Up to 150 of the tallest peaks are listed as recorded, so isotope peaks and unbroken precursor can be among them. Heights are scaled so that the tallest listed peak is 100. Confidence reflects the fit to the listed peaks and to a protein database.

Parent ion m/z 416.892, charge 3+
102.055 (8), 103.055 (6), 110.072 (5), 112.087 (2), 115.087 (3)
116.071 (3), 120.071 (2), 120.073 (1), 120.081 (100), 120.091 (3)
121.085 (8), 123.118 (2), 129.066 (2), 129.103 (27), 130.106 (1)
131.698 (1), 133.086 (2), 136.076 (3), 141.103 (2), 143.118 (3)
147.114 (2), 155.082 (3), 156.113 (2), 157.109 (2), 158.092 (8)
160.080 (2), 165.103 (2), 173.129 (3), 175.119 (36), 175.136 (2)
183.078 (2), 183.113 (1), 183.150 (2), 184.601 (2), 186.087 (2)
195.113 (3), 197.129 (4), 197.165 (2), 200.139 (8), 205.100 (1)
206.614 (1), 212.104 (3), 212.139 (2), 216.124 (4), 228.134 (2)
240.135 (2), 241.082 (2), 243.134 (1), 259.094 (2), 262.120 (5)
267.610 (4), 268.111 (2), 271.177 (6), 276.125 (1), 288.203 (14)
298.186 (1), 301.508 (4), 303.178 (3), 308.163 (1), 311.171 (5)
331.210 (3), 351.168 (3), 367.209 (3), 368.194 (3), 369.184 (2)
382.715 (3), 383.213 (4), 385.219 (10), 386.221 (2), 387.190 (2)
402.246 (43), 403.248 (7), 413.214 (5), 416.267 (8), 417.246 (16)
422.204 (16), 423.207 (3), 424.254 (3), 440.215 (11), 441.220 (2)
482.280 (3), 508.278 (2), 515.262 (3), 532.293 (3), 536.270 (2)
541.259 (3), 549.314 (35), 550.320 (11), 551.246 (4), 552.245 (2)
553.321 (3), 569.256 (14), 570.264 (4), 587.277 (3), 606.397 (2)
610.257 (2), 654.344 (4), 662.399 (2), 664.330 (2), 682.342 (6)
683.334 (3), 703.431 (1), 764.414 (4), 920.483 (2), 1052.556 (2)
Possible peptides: {"EAKEELFNLR": "99%"}
PTMs: none
Elemental formula: C55H89N15O18
Matched intensity: 60%
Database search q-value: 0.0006
Source protein: Large ribosomal subunit protein uL29 (rpmC, A0ABY6IA89)
Order not fixed by the main ion series: E1-K3
Fragment ions: 120.081 imm(F); 402.246 y3+; 175.119 y1+; 549.314 y4+; 288.203 y2+; 569.256 b5-H2O+; 440.215 b4-H2O+; 550.320 y4+ 13C; 385.219 y3-NH3+; 121.085 imm(F) 13C; 102.055 a1+; 158.092 y1-NH3+; 200.139 int. AK; 403.248 y3+ 13C; 682.342 b6-H2O+; 271.177 y2-NH3+; 262.120 int. FN; 311.171 b3-H2O+; 570.264 b5-H2O+ 13C; 532.293 y4-NH3+; 662.399 y5+; 920.483 y7+; 112.087 imm(R-NH3); 386.221 y3-NH3+ 13C; 228.134 int. NL; 441.220 b4-H2O+ 13C; 241.082 int. EE-H2O; 157.109 y1-H2O+; 387.190 int. KEE; 259.094 int. EE; 183.078 b2-H2O+; 243.134 int. EL
Probably mixed in: KLPLPGIANPNAVAHR (4+), giving 383.213 y3+; 482.280 y4+; 553.321 y5+; 606.397 b6+; 764.414 y7+

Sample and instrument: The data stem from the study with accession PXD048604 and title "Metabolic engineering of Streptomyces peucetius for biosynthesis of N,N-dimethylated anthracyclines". Sample origin: Streptomyces peucetius subsp. caesius. Protease: trypsin. Note that the data were acquired on Q Exactive HF with HCD fragmentation.